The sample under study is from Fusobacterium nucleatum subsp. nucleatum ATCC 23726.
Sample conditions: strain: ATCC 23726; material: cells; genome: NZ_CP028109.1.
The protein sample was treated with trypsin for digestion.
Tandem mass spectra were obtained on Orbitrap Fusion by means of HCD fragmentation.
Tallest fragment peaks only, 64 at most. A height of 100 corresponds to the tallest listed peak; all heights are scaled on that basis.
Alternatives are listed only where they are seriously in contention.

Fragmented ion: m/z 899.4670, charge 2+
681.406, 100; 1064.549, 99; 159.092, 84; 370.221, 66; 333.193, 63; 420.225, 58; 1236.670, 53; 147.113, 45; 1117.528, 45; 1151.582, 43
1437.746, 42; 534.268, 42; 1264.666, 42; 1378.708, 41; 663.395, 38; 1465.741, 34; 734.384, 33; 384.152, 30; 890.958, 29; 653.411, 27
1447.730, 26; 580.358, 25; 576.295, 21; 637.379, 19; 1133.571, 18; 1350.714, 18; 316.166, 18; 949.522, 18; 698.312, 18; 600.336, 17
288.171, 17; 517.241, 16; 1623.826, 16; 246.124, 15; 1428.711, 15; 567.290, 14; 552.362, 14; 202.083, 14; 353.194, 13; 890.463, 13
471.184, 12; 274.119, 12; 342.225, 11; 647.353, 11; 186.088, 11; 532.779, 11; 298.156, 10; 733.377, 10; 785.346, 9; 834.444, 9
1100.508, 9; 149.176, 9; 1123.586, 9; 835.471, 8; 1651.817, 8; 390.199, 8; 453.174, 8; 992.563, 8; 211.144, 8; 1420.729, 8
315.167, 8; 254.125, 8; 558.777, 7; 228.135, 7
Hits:
* VGGRPLTPGNDSLNSWK - confident, 99%
Modifications: none | Formula: C78H124N24O25 | Monoisotopic mass: 1796.9169 Da | Precursor mass error: +1.4 ppm | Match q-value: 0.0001 | Neutral mass: 1796.919 Da
Fragment matches: y1 +K at 147.113 | y2 +W at 333.193 | y3 +S at 420.225 | y4 +N at 534.268 | y5 +L at 647.353 | y6 +S at 734.384 | y10 at 1117.528 | y13 +PLT at 1428.711 | b4 at 370.221 | b6 +PL at 580.358 | b7 +T at 681.406 | b10 +PGN at 949.522 | b11 +D at 1064.549 | b11²⁺ at 532.779 | b12 +S at 1151.582 | b12²⁺ at 576.295 | b13 +L at 1264.666 | b14 +N at 1378.708 | b15 +S at 1465.741 | b15²⁺ at 733.377 | b16 +W at 1651.817 | y2-NH3 at 316.166 | y4-NH3 at 517.241 | y10-NH3 at 1100.508 | y15-H2O at 1623.826 | b4-NH3 at 353.194 | b7-H2O at 663.395 | b12-H2O at 1133.571 | b12-H2O²⁺ at 567.290 | b15-H2O at 1447.730 | a4 at 342.225 | a6 at 552.362 | a7 at 653.411 | a12 at 1123.586 | a13 at 1236.670 | a14 at 1350.714 | a15 at 1437.746 | prec-H2O²⁺ at 890.463 | prec-NH3²⁺ at 890.958 | int. NS at 202.083 | int. PL at 211.144 | int. LN at 228.135 | int. SW-CO at 246.124 | int. SW at 274.119 | int. SLN at 315.167 | int. PGND at 384.152 | int. PGNDS at 471.184 | imm W at 159.092